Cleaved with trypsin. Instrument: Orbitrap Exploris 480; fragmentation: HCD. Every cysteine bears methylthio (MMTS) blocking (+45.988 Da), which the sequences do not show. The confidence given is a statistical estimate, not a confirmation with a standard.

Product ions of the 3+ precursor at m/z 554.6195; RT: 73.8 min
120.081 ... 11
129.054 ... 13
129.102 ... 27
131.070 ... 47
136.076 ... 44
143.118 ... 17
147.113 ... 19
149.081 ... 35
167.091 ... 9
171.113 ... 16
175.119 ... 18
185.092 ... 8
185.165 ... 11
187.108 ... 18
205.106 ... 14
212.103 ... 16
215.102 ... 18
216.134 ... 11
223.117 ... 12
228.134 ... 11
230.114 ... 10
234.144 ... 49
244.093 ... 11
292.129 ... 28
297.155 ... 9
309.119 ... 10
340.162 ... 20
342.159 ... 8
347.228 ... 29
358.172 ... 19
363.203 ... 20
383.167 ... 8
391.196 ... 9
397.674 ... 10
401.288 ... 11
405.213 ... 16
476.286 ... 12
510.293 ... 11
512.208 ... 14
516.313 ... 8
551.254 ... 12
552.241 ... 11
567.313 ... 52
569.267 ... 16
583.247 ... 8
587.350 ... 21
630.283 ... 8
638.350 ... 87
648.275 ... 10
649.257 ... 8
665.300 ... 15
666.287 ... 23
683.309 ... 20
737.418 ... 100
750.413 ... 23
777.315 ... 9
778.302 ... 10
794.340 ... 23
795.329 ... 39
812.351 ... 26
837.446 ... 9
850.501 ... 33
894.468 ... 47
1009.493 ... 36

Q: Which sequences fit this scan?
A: QTAGPNNEIVAGYLSK (confidence 99%)

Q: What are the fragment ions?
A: 129.102 (y1-H2O+), 136.076 (Y immonium), 143.118 (int(VA-CO)), 147.113 (y1+), 171.113 (int(VA)), 212.103 (b2-H2O+), 216.134 (y2-H2O+), 228.134 (int(VAG)), 230.114 (b2+), 234.144 (y2+), 244.093 (int(NE)), 292.129 (int(AGY)), 340.162 (b4-H2O+), 347.228 (y3+), 358.172 (b4+), 383.167 (int(GPNN)), 391.196 (int(VAGY)), 405.213 (int(AGYL)), 510.293 (y4+), 551.254 (b6-H2O+), 552.241 (b6-NH3+), 567.313 (y5+), 569.267 (b6+), 638.350 (y6+), 665.300 (b7-H2O+), 666.287 (b7-NH3+), 683.309 (b7+), 737.418 (y7+), 794.340 (b8-H2O+), 795.329 (b8-NH3+), 812.351 (b8+), 850.501 (y8+)

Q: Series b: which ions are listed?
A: b2, b4, b6, b7 and b8.

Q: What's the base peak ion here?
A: The peak at m/z 737.418 is y7+: the last 7 residues (VAGYLSK), charge 1+.

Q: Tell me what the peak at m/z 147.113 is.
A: Peak at m/z 147.113, assigned y1+: the last residue (K), charge 1+.